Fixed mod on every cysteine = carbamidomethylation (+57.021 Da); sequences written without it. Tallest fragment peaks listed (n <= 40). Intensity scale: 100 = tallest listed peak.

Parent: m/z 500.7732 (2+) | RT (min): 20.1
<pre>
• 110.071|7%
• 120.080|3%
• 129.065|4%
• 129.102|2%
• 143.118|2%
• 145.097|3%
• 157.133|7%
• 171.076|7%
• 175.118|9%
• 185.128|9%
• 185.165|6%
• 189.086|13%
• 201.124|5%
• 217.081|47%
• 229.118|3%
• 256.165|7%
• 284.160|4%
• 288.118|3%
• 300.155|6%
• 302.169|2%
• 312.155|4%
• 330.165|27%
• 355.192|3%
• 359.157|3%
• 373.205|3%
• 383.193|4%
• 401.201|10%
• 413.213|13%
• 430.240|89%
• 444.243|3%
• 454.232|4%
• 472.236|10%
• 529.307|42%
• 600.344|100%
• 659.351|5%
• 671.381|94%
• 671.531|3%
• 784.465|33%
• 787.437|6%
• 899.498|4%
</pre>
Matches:
  TDLAAVPASR, probability 0.99
PTMs: none; Chemical formula: C42H73N13O15; Cleavages seen: 7 of 9; Protein: Isovaleryl-CoA dehydrogenase, mitochondrial (IVD, P26440); Location: 214-223; Species: Homo sapiens; Neutral mass: 999.532 Da; Order not shown by the fragments: P7-S9
Interpreted peaks: [(157.133, "internal LA-CO"), (175.118, "y1"), (185.128, "internal LA"), (189.086, "a2"), (201.124, "internal DL-CO"), (217.081, "b2"), (229.118, "internal DL"), (256.165, "internal LAA"), (300.155, "internal DLA"), (302.169, "a3"), (312.155, "b3-H2O"), (330.165, "b3"), (373.205, "a4"), (383.193, "b4-H2O"), (401.201, "b4"), (413.213, "y4-NH3"), (430.240, "y4"), (444.243, "a5"), (454.232, "b5-H2O"), (472.236, "b5"), (529.307, "y5"), (600.344, "y6"), (671.381, "y7"), (784.465, "y8"), (899.498, "y9")]

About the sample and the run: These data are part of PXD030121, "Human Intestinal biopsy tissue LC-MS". Sample from Homo sapiens. Sample conditions: material: colon biopsy tissue; clinical group: severe ulcerative colitis; treatment: none (no infliximab history). Protease for the digest: trypsin. Spectra were acquired by HCD fragmentation; the instrument was Orbitrap Exploris 480.